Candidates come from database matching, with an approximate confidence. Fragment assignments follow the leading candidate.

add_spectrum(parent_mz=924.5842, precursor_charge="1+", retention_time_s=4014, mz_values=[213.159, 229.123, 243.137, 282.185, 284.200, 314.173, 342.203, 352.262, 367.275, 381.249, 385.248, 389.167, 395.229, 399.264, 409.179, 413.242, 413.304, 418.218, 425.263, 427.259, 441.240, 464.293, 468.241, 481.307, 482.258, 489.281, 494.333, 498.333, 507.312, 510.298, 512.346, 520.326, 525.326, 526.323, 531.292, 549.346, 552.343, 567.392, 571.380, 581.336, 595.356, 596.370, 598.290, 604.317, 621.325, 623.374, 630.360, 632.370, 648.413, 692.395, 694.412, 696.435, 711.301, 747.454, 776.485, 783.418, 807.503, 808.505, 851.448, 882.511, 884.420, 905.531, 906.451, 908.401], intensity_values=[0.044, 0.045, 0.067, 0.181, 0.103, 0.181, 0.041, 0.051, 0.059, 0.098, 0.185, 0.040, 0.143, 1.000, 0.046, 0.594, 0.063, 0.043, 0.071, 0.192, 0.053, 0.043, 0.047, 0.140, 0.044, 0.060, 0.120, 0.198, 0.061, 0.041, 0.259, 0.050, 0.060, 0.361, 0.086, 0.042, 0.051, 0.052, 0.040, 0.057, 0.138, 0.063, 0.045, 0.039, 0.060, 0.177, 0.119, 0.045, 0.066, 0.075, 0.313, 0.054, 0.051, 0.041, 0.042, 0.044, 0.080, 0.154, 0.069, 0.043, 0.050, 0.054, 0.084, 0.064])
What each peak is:
ion	m/z
y4	399.264
y5	512.346
b2	213.159
b3	284.200
b4	413.242
b5	526.323
b6	623.374
b7	694.412
b8	807.503
y4-18	381.249
b4-18	395.229
a4	385.248
a5	498.333
internal EL	243.137
internal LPA	282.185
internal LAE	314.173
internal LAEL	427.259
Hits:
- VLAELPALV: 99%
Elemental formula: C44H77N9O12 | Theoretical neutral mass: 923.5692 Da | Precursor mass error: +8.4 ppm | Explained intensity: 59% | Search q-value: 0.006 | Measured neutral mass: 923.577 Da

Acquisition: Sample source (organism): Homo sapiens. Sample details: material: pancreatic islets; clinical group: non-diabetic donor; treatment: none (untreated); extract: HLA class I-bound peptides (W6/32 immunoprecipitation). Enzyme: none (no digestion step). The mass spectrometer was timsTOF SCP.